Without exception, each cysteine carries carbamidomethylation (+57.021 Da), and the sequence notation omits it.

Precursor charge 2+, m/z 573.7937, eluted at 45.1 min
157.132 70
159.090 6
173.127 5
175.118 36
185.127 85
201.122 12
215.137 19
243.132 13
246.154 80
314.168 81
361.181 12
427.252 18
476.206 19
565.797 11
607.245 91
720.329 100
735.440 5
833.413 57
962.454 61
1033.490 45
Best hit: IAELLMDDAR
Estimated confidence: 99%
PTMs: none | Molecular formula: C48H83N13O17S | Precursor error: -1.9 ppm | Matched intensity: 95% | Cleavages seen: 9 of 9 | Precursor neutral mass: 1145.573 Da | Order taken from the database: none
Fragment ions:
157.132 70 a2
159.090 6 ?
173.127 5 ?
175.118 36 y1
185.127 85 b2
201.122 12 ?
215.137 19 int. EL-CO
243.132 13 int. EL
246.154 80 y2
314.168 81 b3
361.181 12 y3
427.252 18 b4
476.206 19 y4
565.797 11 ?
607.245 91 y5
720.329 100 y6
735.440 5 ?
833.413 57 y7
962.454 61 y8
1033.490 45 y9

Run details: The proteins underwent trypsin digestion. The experiment used Q Exactive as its mass spectrometer.